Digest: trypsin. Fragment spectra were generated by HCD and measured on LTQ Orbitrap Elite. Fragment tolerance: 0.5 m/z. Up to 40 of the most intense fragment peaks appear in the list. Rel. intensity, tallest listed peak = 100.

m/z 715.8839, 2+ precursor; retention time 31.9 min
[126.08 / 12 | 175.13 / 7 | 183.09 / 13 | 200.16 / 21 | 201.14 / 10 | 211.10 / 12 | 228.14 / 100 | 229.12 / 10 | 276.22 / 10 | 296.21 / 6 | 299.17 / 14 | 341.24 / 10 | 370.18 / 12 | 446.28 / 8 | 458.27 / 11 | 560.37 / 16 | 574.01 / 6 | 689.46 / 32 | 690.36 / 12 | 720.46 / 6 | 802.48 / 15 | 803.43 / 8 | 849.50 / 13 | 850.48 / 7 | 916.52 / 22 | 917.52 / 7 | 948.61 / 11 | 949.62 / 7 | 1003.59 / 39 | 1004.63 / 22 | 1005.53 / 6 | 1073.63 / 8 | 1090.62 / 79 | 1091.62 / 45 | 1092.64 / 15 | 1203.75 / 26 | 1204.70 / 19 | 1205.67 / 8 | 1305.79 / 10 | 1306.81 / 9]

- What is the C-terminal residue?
  That is arginine (R).

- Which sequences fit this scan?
  INISSNIENGITR - high

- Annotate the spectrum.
  175.13 y1
200.16 a2
211.10 b2-NH3
228.14 b2
276.22 y2
341.24 b3
446.28 y4
560.37 y5
689.46 y6
690.36 y6 M+1
802.48 y7
803.43 y7 M+1
916.52 y8
917.52 y8 M+1
1003.59 y9
1004.63 y9 M+1
1073.63 y10-NH3
1090.62 y10
1091.62 y10 M+1
1203.75 y11
1204.70 y11 M+1

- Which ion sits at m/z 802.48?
  The peak at m/z 802.48 is y7: the last 7 residues (IENGITR), charge 1+.

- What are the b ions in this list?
  b2 and b3.

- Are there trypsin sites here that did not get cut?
  Missed sites: 0.